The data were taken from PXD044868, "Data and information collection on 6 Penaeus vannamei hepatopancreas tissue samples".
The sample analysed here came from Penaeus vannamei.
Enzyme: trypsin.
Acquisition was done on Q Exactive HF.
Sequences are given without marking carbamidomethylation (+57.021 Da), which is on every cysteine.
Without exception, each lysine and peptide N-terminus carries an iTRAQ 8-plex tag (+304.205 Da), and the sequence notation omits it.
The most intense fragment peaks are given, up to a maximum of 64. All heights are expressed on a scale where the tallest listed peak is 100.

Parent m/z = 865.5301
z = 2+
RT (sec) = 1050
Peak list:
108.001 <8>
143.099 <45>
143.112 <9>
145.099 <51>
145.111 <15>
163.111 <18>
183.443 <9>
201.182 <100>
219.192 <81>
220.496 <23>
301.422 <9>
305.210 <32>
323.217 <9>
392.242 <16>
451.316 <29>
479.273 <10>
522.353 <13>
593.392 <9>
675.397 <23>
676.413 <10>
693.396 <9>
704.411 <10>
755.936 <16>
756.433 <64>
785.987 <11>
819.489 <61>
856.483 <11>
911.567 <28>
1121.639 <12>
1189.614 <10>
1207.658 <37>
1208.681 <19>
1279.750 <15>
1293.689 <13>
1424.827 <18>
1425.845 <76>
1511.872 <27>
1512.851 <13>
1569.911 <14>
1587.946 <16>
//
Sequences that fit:
1. SSKPEAAK (99%)
Calculated mass: 1729.0502 Da
Protein's organism: Penaeus vannamei
Precursor neutral mass: 1729.046 Da
Labelled peaks: cleaved tag = 305.210 | b1 = 392.242 | y1 = 451.316 | b2 = 479.273 | y2 = 522.353 | y3 = 593.392 | y4-H2O = 704.411 | y5 = 819.489 | b3 = 911.567 | b7 = 1279.750